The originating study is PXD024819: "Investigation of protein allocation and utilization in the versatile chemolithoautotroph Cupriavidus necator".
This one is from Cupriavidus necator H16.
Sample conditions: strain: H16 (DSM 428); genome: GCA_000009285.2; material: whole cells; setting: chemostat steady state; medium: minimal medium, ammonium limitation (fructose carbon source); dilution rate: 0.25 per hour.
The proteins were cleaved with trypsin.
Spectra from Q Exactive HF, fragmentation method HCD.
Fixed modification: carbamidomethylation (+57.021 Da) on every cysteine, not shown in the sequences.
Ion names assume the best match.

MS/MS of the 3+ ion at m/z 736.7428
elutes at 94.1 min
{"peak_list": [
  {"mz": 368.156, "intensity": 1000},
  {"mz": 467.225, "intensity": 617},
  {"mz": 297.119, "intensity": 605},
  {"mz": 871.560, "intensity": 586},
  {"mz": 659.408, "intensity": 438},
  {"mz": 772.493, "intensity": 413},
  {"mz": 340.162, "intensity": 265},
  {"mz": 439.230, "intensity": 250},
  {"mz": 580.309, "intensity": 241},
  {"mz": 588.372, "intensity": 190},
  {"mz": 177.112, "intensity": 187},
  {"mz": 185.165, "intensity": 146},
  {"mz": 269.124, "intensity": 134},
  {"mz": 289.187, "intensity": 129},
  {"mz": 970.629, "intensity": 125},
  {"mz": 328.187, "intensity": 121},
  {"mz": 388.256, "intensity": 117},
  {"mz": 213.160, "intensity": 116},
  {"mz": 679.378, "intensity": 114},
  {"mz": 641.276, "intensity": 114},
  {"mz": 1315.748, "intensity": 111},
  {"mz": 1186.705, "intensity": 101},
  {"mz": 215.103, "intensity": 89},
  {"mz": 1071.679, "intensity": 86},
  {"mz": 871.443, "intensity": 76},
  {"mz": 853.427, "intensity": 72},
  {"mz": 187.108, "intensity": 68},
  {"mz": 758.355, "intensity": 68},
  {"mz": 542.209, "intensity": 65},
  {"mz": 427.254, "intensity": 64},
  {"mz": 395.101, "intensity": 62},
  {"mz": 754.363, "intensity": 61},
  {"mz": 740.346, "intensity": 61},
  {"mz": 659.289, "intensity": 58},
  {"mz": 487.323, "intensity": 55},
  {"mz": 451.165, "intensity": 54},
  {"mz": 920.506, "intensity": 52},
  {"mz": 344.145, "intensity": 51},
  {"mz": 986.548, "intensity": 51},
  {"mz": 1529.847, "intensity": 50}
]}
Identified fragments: int(VL-CO) 185.165, int(VD-CO) 187.108, int(VL) 213.160, int(VD) 215.103, a4 269.124, y3 289.187, b4 297.119, int(LVD) 328.187, a5 340.162, int(DVE) 344.145, b5 368.156, y4 388.256, int(VLVD) 427.254, a6 439.230, b6 467.225, y5 487.323, b7 580.309, y6 588.372, y7 659.408, b8 679.378, y8 772.493, y9 871.560, y10 970.629, y11 1071.679, y12 1186.705, y13 1315.748, y15 1529.847
What it could be:
#1 (pyro)-QAGGAVLVDVEDTVVLATVVAAK | confident, 99%
Modifications: cyclisation to pyroglutamate on the N-terminus; Formula: C98H166N24O33; Backbone bonds with an ion: 16 of 22; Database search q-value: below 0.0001; Protein match: Polyribonucleotide nucleotidyltransferase (pnp, Q0KCT4); Residues: 28-50; Species: Cupriavidus necator; Stretches of unproven order: Q1-G4, D9-V10, A21-K23